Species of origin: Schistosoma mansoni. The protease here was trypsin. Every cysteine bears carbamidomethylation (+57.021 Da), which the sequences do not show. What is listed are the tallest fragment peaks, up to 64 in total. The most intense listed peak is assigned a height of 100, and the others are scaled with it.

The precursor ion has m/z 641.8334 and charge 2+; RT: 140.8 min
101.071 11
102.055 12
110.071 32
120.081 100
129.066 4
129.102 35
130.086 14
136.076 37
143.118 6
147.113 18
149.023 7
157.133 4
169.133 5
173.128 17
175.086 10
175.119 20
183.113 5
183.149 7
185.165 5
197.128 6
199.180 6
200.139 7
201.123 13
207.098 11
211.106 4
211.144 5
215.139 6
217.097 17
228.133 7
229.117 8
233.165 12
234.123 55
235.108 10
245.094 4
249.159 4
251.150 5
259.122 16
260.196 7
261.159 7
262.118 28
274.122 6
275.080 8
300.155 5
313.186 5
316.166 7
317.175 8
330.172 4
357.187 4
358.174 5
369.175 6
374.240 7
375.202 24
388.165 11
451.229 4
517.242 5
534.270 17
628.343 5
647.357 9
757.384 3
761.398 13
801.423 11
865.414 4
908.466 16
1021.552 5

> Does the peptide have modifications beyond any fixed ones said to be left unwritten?
No.

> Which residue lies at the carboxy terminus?
Lysine, symbol K.

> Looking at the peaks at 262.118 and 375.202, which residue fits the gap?
The residue mass of leucine or isoleucine (L/I) is 113.084, which matches the gap of 113.084.

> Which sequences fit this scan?
* NFLFNICNLK: 99%

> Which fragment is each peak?
imm F at 120.081 | y1-H2O at 129.102 | y1-NH3 at 130.086 | y1 at 147.113 | int NI-CO at 200.139 | int NI at 228.133 | int FL-CO at 233.165 | a2 at 234.123 | b2-NH3 at 245.094 | y2 at 260.196 | int FL at 261.159 | b2 at 262.118 | int IC at 274.122 | int CN at 275.080 | b3-NH3 at 358.174 | y3 at 374.240 | b3 at 375.202 | int NIC at 388.165 | y4-NH3 at 517.242 | y4 at 534.270 | y5 at 647.357 | y6 at 761.398 | y7 at 908.466 | y8 at 1021.552

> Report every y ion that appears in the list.
y1, y2, y3, y4, y5, y6, y7 and y8.